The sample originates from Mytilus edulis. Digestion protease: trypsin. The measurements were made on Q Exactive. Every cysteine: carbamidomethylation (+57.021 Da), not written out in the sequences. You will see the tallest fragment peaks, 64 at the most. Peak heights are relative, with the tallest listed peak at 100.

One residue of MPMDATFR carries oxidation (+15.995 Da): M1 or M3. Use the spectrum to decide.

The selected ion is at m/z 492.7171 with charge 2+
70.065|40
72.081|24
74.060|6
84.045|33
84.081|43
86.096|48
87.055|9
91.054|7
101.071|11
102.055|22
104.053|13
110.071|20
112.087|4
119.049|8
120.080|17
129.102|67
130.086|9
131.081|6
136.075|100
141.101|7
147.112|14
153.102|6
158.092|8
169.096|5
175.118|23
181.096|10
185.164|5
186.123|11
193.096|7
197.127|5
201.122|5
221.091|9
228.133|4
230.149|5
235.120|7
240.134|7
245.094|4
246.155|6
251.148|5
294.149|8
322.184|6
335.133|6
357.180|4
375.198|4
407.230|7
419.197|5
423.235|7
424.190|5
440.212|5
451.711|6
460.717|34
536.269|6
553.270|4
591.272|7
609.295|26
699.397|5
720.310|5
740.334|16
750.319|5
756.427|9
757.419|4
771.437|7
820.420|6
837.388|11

The peptide is M[+15.9949]PMDATFR; the site is M1. Evidence: y7^2+ at 419.197, y6 at 740.334 and y7 at 837.388. Fits M1. Does not fit M3.

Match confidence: near certain
Peaks accounted for: 70.065 -> Imm-P, 74.060 -> Imm-T, 104.053 -> Imm-M, 112.087 -> Imm-R-NH3, 120.080 -> Imm-F, 158.092 -> y1-NH3, 175.118 -> y1, 181.096 -> b2-CH4SO, 245.094 -> b2, 322.184 -> y2, 419.197 -> y7^2+, 423.235 -> y3, 460.717 -> prec-CH4SO^2+, 609.295 -> y5, 740.334 -> y6, 837.388 -> y7